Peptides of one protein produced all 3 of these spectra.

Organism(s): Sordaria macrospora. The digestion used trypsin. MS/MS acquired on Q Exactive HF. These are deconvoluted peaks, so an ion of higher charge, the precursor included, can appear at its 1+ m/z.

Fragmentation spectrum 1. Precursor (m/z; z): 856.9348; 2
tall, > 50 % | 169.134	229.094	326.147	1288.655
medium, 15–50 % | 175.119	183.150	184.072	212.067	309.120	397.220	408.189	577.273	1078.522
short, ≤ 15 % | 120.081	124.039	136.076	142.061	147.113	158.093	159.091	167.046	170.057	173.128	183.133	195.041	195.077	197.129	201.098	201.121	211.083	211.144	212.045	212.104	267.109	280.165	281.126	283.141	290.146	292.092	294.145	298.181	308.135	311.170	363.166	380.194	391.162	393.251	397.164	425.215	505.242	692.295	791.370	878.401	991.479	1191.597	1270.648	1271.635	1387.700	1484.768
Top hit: NNPVPISISVDTWDR
Confidence in the match: 99%
Fragment ions: 158.093 (y1-NH3) | 159.091 (imm(W)) | 169.134 (internal-PV-CO) | 175.119 (y1) | 183.150 (internal-PI-CO) | 197.129 (internal-PV) | 201.098 (a2) | 211.083 (b2-H2O) | 211.144 (internal-PI) | 212.067 (b2-NH3) | 212.104 (internal-NP) | 229.094 (b2) | 290.146 (y2) | 308.135 (b3-H2O) | 309.120 (b3-NH3) | 311.170 (internal-NPV) | 326.147 (b3) | 397.220 (a4) | 408.189 (b4-NH3) | 425.215 (b4) | 505.242 (b5-NH3) | 577.273 (y4) | 692.295 (y5) | 791.370 (y6) | 878.401 (y7) | 991.479 (y8) | 1078.522 (y9) | 1191.597 (y10) | 1270.648 (y11-H2O) | 1271.635 (y11-NH3) | 1288.655 (y11) | 1484.768 (y13)

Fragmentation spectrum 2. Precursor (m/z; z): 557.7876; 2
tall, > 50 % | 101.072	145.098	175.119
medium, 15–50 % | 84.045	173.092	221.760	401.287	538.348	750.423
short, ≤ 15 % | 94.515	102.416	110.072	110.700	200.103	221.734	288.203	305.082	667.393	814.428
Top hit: TAQM[Oxidation]EHILR
Confidence in the match: 99%
Fragment ions: 84.045 (imm(E-H2O)) | 101.072 (imm(Q)) | 110.072 (imm(H)) | 145.098 (a2) | 173.092 (b2) | 175.119 (y1) | 200.103 (internal-AQ) | 288.203 (y2) | 401.287 (y3) | 538.348 (y4) | 667.393 (y5) | 750.423 (y6-CH4SO) | 814.428 (y6)

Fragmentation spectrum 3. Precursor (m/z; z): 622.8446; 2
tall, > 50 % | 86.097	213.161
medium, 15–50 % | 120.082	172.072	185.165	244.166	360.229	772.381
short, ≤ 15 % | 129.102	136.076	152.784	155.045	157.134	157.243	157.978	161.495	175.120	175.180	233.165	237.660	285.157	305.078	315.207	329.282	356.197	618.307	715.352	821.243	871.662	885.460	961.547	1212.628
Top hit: IVFIGPPGSAMR
Confidence in the match: 99%
Fragment ions: 86.097 (imm(L/I)) | 120.082 (imm(F)) | 175.120 (y1) | 185.165 (a2) | 213.161 (b2) | 360.229 (b3) | 618.307 (y6) | 715.352 (y7) | 772.381 (y8) | 885.460 (y9)

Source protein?
Biotin carboxylase (SMACR_09567, A0A8S8ZG96).